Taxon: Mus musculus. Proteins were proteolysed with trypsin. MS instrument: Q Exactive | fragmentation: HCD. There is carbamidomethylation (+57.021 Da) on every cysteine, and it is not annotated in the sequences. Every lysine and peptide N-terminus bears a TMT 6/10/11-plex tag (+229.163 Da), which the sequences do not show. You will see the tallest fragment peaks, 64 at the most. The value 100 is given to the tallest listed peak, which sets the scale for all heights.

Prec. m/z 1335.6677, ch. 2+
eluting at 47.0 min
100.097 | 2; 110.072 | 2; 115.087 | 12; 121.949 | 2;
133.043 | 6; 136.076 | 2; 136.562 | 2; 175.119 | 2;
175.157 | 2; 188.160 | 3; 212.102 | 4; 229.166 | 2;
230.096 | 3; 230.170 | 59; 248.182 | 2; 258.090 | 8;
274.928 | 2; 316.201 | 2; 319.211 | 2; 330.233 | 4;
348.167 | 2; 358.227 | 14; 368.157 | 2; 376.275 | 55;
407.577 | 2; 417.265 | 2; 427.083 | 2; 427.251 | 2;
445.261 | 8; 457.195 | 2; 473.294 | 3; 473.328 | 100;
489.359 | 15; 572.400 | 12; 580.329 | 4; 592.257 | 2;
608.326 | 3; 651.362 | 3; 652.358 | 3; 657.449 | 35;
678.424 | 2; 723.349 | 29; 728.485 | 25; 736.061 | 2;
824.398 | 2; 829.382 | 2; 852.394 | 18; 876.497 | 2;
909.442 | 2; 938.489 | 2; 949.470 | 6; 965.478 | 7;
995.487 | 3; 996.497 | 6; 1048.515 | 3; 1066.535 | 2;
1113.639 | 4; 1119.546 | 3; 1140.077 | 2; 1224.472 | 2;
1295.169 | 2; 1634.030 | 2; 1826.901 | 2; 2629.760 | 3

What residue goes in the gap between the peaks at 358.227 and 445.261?
The gap equals 87.034 and corresponds to serine (S), which has a residue mass of 87.032.

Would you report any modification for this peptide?
Modified: yes (oxidation on M9).

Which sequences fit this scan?
QSYDEITAM(ox)TGDGVNDAPALK
Estimated confidence: near certain, 99%
Alternatives: none found

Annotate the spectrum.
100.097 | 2 ?; 110.072 | 2 ?; 115.087 | 12 ?; 121.949 | 2 ?;
133.043 | 6 ?; 136.076 | 2 Y immonium; 136.562 | 2 ?; 175.119 | 2 ?;
175.157 | 2 ?; 188.160 | 3 ?; 212.102 | 4 ?; 229.166 | 2 ?;
230.096 | 3 ?; 230.170 | 59 intact tag; 248.182 | 2 ?; 258.090 | 8 ?;
274.928 | 2 ?; 316.201 | 2 ?; 319.211 | 2 ?; 330.233 | 4 a1;
348.167 | 2 ?; 358.227 | 14 b1; 368.157 | 2 ?; 376.275 | 55 y1;
407.577 | 2 ?; 417.265 | 2 a2; 427.083 | 2 ?; 427.251 | 2 b2-18;
445.261 | 8 b2; 457.195 | 2 ?; 473.294 | 3 ?; 473.328 | 100 ?;
489.359 | 15 y2; 572.400 | 12 ?; 580.329 | 4 a3; 592.257 | 2 ?;
608.326 | 3 b3; 651.362 | 3 ?; 652.358 | 3 ?; 657.449 | 35 y4;
678.424 | 2 ?; 723.349 | 29 b4; 728.485 | 25 y5; 736.061 | 2 ?;
824.398 | 2 a5; 829.382 | 2 ?; 852.394 | 18 b5; 876.497 | 2 ?;
909.442 | 2 ?; 938.489 | 2 ?; 949.470 | 6 ?; 965.478 | 7 b6;
995.487 | 3 ?; 996.497 | 6 ?; 1048.515 | 3 b7-18; 1066.535 | 2 b7;
1113.639 | 4 y9; 1119.546 | 3 b8-18; 1140.077 | 2 ?; 1224.472 | 2 ?;
1295.169 | 2 ?; 1634.030 | 2 ?; 1826.901 | 2 ?; 2629.760 | 3 ?

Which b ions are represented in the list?
b1, b2, b3, b4, b5, b6 and b7.

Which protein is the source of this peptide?
Sarcoplasmic/endoplasmic reticulum calcium ATPase 1 (Atp2a1, Q8R429), residues 692 to 712.